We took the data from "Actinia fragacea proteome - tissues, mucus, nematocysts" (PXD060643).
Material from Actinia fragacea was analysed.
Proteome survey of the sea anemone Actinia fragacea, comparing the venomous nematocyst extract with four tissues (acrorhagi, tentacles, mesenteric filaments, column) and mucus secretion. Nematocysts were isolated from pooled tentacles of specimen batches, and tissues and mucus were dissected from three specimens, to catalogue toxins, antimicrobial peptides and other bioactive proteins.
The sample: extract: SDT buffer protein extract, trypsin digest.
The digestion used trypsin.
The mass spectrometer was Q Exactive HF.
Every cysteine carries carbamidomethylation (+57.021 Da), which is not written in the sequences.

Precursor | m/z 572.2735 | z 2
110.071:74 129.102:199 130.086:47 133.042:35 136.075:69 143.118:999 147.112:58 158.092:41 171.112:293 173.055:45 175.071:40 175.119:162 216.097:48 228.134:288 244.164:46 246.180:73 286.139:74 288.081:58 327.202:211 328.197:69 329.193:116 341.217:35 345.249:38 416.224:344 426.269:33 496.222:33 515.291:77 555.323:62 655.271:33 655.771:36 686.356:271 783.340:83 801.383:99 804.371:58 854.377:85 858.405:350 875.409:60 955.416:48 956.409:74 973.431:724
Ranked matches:
1) GIDGDNGVSGPR, probability 0.99
PTMs: none
Elemental formula: C45H74N16O19
Matched intensity: 68%
From protein: Collagen alpha-5(IV) chain-like (LOC116303504, A0A6P8IPW2)
Residues: 1557-1568
Precursor neutral mass: 1142.532 Da
Order not shown by the fragments: G1-I2, N6-G7, G10-P11
Fragment matches:
mz,ion
175.119,y_1
329.193,y_3
416.224,y_4
515.291,y_5
686.356,y_7
801.383,y_8
858.405,y_9
973.431,y_10
171.112,b_2
286.139,b_3
158.092,y_1-NH3
955.416,y_10-H2O
956.409,y_10-NH3
143.118,a_2
173.055,int. DG
288.081,int. DGD